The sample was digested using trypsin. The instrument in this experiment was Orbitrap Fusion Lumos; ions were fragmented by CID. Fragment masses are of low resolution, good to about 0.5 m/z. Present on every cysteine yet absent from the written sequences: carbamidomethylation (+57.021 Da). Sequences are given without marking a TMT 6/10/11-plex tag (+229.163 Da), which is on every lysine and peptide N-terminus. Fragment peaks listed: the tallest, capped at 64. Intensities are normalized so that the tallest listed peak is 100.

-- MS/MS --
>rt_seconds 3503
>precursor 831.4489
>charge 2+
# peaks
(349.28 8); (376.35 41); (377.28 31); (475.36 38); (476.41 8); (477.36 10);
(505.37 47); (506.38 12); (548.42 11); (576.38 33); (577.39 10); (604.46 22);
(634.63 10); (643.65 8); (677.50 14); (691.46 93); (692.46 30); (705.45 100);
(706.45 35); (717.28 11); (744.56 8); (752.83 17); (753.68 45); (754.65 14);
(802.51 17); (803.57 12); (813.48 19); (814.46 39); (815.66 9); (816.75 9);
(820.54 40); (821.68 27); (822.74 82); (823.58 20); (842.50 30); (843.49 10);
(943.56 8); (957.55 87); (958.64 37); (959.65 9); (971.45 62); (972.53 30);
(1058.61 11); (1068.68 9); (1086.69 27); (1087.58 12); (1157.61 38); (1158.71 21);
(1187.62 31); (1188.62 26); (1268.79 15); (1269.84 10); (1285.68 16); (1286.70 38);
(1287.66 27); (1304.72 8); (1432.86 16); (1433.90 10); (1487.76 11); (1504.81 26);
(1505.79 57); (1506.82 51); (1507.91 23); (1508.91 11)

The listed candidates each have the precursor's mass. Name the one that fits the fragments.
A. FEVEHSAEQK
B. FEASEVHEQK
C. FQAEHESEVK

C
Series b and y, matched ions: 8 for A, 8 for B and 19 for C.

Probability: 0.99
Assignments: b4 = 705.45, y4 = 691.46, y6 = 957.55, prec-H2O^2 = 822.74, b6 = 971.45, b2 = 505.37, y1 = 376.35, y5 = 820.54, y2 = 475.36, y8 = 1157.61, b9 = 1286.70, y6 isotope = 958.64, b4 isotope = 706.45, b3 = 576.38, b8 = 1187.62, y4 isotope = 692.46, b5 = 842.50, b6 isotope = 972.53, b9 isotope = 1287.66, y7 = 1086.69, y5 isotope = 821.68, b8 isotope = 1188.62, y3 = 604.46, y8 isotope = 1158.71, y5-H2O = 802.51, y9 = 1285.68, a4 = 677.50, b2 isotope = 506.38, y7 isotope = 1087.58, a3 = 548.42, b7 = 1058.61, b5 isotope = 843.49, a2 = 477.36, b3 isotope = 577.39, y2 isotope = 476.41, a6 = 943.56, a1 = 349.28